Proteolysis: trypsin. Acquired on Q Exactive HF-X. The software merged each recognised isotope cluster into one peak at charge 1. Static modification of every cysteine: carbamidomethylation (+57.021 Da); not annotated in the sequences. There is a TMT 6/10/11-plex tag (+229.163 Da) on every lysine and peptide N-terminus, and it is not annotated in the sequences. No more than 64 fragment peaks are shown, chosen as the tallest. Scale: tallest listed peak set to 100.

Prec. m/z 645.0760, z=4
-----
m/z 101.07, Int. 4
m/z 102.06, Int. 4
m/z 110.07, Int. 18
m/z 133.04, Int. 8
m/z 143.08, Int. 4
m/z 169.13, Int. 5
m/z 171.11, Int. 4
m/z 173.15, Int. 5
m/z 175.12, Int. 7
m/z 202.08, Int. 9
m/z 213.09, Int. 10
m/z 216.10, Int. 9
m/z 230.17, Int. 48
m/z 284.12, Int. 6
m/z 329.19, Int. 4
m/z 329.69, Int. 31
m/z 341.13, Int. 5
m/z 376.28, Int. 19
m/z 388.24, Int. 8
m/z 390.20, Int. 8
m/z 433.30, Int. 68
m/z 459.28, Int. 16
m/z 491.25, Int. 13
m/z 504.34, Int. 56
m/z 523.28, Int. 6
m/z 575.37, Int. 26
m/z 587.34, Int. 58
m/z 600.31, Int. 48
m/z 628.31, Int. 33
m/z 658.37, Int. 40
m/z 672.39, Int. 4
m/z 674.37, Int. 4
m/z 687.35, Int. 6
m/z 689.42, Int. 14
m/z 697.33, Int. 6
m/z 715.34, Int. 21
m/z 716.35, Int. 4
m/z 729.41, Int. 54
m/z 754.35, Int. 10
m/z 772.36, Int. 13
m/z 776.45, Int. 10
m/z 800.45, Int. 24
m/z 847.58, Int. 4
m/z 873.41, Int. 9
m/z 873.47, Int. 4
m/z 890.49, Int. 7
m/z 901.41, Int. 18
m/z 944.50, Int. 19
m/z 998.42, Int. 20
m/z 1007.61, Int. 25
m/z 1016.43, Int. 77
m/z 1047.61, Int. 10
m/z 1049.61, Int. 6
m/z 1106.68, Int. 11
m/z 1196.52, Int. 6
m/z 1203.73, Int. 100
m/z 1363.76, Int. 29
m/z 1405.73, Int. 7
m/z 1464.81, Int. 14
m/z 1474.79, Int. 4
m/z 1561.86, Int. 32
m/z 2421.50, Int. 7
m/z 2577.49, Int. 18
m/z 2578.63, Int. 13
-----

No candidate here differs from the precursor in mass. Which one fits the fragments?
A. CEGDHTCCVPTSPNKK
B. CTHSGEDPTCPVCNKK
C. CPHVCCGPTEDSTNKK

B fits best. Matched b and y fragment ions: 3 for A, 15 for B and 3 for C.

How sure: almost certain
Interpreted peaks: 102.06 immonium E | 110.07 immonium H | 133.04 immonium C(cam) | 213.09 internal-DP | 230.17 whole tag | 376.28 y1 | 390.20 b1 | 491.25 b2 | 600.31 a3 | 628.31 b3 | 687.35 a4 | 697.33 b4-H2O | 715.34 b4 | 754.35 b5-H2O | 772.36 b5 | 847.58 y3 | 873.41 a6 | 901.41 b6 | 998.42 b7-H2O | 1007.61 y4 | 1016.43 b7 | 1106.68 y5 | 1196.52 b9-H2O | 1203.73 y6 | 1363.76 y7 | 1464.81 y8 | 1561.86 y9